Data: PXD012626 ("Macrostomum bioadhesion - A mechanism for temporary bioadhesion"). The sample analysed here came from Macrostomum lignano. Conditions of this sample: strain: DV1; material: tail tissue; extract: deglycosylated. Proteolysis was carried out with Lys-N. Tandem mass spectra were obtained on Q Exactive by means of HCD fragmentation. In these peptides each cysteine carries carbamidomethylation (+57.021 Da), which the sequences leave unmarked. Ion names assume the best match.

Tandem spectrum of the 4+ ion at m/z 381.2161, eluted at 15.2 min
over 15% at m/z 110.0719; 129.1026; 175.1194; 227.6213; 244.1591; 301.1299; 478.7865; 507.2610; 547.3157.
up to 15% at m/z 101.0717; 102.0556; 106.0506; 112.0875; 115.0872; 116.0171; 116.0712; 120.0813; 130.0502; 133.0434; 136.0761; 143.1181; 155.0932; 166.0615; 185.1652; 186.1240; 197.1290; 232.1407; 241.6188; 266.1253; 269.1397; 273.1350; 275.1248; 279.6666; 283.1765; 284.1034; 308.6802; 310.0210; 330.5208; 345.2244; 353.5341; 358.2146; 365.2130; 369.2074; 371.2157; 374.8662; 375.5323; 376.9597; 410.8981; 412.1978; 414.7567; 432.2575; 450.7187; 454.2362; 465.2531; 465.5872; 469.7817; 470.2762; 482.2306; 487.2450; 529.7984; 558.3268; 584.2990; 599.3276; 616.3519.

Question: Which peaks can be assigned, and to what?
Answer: imm(Q) 101.0717, imm(E) 102.0556, imm(H) 110.0719, imm(R-NH3) 112.0875, imm(Y) 136.0761, y1 175.1194, y4²⁺ 244.1591, internal HQ 266.1253, internal YH-CO 273.1350, internal HH 275.1248, internal YH 301.1299, y5²⁺ 308.6802, y6²⁺ 358.2146, y9³⁺ 365.2130, y3-NH3 371.2157, prec-NH3⁴⁺ 376.9597, y10³⁺ 410.8981, b3-NH3 412.1978, y7²⁺ 414.7567, y11³⁺ 465.2531, y11³⁺ iso1 465.5872, y8-H2O²⁺ 469.7817, y8²⁺ 478.7865, y9²⁺ 547.3157, y5-NH3 599.3276, y5 616.3519

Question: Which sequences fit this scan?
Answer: KYHHQLVEVGRR
Probability: 99%